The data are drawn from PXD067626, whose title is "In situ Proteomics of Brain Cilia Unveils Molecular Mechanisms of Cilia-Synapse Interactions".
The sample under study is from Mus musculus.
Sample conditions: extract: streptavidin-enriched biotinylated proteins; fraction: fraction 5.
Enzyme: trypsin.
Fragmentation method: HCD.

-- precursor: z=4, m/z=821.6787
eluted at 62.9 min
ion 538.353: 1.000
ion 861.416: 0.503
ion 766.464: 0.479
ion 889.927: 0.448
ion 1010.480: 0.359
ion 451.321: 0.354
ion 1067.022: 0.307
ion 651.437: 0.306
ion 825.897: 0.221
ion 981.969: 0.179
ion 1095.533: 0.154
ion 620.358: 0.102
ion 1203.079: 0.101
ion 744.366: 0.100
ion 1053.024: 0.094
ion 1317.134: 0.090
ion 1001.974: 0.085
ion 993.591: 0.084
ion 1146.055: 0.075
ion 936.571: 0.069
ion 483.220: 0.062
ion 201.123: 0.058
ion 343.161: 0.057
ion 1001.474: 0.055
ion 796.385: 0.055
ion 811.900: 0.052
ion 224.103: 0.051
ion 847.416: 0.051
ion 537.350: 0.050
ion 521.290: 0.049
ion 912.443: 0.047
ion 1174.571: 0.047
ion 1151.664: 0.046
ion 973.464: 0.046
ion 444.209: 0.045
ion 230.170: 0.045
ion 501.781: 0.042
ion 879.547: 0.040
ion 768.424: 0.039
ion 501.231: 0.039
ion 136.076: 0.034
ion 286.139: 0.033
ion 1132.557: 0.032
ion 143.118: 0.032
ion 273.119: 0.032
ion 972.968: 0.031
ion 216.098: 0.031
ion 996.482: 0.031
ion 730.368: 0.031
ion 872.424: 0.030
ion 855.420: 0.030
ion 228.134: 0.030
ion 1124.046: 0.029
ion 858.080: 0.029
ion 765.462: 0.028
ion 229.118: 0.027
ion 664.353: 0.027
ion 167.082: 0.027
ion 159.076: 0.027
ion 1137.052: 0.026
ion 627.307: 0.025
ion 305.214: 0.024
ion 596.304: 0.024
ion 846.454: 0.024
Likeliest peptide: [TMTpro]-SEVPERPNNC[Carbamidomethyl]YAGPSGLGTGGLDISK[TMTpro]
Estimated confidence: near certain, 99%
Calculated mass: 3282.6800 Da
Precursor mass error: +1.7 ppm
Intensity explained: 86%
Bonds covered: 20 of 25
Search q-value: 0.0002
Organism: Mus musculus
Observed mass: 3282.686 Da
Order taken from the database: S1-E2, P4-E5, P7-N9, P14-S15
What each peak is:
136.076: imm(Y)
159.076: int GT
201.123: int IS
216.098: int GTG
228.134: int GLG
229.118: int EV
273.119: int GTGG
286.139: int GLD
305.214: cleaved tag
343.161: int GGLD
451.321: y1
501.781: b6++
521.290: b2
538.353: y2
620.358: b3
651.437: y3
664.353: b9++
744.366: b10++
766.464: y4
825.897: b11++
846.454: b5
861.416: b12++
879.547: y5
889.927: b13++
936.571: y6
972.968: b15-H2O++
973.464: b15-NH3++
981.969: b15++
993.591: y7
1001.474: b16-H2O++
1001.974: b16-NH3++
1010.480: b16++
1067.022: b17++
1095.533: b18++
1137.052: b19-H2O++
1146.055: b19++
1151.664: y9
1174.571: b20++
1203.079: b21++
1317.134: b23++